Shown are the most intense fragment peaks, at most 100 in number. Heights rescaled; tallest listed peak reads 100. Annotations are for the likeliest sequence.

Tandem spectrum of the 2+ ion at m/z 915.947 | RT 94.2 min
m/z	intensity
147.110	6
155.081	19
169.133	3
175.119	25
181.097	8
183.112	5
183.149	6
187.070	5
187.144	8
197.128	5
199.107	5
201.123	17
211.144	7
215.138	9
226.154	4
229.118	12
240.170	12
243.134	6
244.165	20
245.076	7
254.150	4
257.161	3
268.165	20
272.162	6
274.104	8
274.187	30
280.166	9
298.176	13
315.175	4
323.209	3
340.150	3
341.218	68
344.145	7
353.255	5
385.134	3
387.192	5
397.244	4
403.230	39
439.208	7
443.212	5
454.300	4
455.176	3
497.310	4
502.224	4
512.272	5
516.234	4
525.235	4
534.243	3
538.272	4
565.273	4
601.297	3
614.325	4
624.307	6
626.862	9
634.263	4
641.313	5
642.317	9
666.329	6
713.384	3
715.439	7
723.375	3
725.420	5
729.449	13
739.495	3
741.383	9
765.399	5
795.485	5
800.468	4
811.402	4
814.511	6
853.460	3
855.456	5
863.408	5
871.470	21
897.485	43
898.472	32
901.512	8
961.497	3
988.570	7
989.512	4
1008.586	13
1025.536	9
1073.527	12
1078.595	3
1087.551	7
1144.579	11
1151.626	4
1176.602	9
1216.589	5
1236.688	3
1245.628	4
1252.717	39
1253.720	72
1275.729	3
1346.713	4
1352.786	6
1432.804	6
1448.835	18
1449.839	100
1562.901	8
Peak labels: 244.165 -> y2 +PK, 341.218 -> y3 +P, 454.300 -> y4 +L, 1087.551 -> y9, 1216.589 -> y10 +E, 229.118 -> b2 +VE, 502.224 -> b5 +SGE, 226.154 -> y2-H2O, 323.209 -> y3-H2O, 201.123 -> a2
ID: VESGELEADWNFLPPK
Probability: 90%
Modified residues: none | Formula: C84H123N19O27 | Calculated mass: 1829.8836 Da | Bond coverage: 7 of 15 | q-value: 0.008 | Protein match: Calreticulin (g.21893, A0A1B6H4I9) | Precursor neutral mass: 1829.879 Da | Order not shown by the fragments: V1-E2, S3-E5, A8-F12, P15-K16

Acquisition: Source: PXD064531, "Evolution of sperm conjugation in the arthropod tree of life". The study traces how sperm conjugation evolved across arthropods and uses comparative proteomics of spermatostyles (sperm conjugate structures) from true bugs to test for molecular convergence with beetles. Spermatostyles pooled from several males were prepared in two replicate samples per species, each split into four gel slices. The sample: organism: Cuerna striata; material: spermatostyles (pooled from several males); extract: SDS-PAGE gel slice, in-gel tryptic digest; fraction: gel slice 3. The proteins had been digested by trypsin. The mass spectrometer was Orbitrap Fusion Lumos.